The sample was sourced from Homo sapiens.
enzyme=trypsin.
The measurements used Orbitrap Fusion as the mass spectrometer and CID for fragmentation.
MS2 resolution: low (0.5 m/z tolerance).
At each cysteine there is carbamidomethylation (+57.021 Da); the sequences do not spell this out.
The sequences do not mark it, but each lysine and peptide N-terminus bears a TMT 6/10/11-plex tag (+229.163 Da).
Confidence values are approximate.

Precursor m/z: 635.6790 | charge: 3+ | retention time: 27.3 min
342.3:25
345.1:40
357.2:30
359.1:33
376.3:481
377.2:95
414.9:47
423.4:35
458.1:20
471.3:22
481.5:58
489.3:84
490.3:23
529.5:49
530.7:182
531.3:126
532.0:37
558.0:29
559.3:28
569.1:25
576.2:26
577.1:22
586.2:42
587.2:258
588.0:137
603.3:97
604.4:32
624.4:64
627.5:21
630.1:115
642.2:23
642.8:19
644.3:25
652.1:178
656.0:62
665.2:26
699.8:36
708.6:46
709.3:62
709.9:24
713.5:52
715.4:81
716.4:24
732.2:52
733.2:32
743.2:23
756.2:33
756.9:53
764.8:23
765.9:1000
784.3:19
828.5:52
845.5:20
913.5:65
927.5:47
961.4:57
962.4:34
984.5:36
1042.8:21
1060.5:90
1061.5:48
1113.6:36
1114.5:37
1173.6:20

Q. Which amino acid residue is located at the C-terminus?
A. Lysine, written K.

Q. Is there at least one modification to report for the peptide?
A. No, there is none to report.

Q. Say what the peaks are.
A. y1 at 376.3 | y2 at 489.3 | y3 at 603.3 | y5 at 845.5 | b1 at 345.1 | b6 at 961.4 | b7 at 1060.5 | b7++ at 530.7 | b8 at 1173.6 | b8++ at 587.2 | b11++ at 765.9 | y2-H2O at 471.3 | y4-NH3 at 715.4 | y5-NH3 at 828.5 | y9++ or b9++ at 652.1 | precursor-H2O+++ at 630.1 | y1 isotope at 377.2 | y2 isotope at 490.3 | y3 isotope at 604.4 | b6 isotope at 962.4 | b7 isotope at 1061.5

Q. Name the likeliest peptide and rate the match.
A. DEETQEVLENLK (confident)

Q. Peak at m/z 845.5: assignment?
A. Peak at m/z 845.5, assigned y5: the last 5 residues (LENLK), charge 1+.